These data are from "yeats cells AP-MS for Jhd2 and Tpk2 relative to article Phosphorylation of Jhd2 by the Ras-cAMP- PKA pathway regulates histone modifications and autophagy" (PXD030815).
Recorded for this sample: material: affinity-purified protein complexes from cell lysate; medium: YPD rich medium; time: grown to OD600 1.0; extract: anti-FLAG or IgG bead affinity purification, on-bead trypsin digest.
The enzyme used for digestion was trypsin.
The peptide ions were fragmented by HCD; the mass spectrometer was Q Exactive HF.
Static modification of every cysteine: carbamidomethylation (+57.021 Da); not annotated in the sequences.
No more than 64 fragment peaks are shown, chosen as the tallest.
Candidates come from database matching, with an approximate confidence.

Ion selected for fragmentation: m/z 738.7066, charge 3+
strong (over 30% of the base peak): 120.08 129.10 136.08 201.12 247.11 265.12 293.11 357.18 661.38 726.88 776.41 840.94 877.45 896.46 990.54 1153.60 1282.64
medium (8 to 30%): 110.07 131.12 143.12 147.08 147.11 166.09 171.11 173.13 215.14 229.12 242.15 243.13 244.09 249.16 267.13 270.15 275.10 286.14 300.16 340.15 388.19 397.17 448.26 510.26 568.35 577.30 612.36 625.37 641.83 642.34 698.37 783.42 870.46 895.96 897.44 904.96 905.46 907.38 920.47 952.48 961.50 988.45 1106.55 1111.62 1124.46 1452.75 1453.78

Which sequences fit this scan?
EYLQDIGLEYLTDGRPGFK [0.99]

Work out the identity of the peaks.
[(120.08, "Imm-F"), (129.10, "y1-H2O"), (136.08, "Imm-Y"), (143.12, "int IG-CO"), (147.11, "y1"), (171.11, "int IG"), (201.12, "int DI-CO"), (215.14, "int LT"), (229.12, "int DI"), (242.15, "int LQ"), (243.13, "int LE"), (244.09, "int QD"), (265.12, "a2"), (275.10, "b2-H2O"), (286.14, "int DIG"), (293.11, "b2"), (300.16, "int GLE"), (357.18, "int LQD"), (388.19, "b3-H2O"), (448.26, "y4"), (577.30, "y10++"), (641.83, "y11++"), (661.38, "y6"), (698.37, "y12++"), (726.88, "y13++"), (776.41, "y7"), (783.42, "y14++"), (840.94, "y15++"), (877.45, "y8"), (895.96, "y16-H2O++"), (896.46, "y16-NH3++"), (904.96, "y16++"), (905.46, "y16++ M+1"), (961.50, "y17++"), (990.54, "y9"), (1153.60, "y10"), (1282.64, "y11"), (1452.75, "y13")]

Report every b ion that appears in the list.
b2.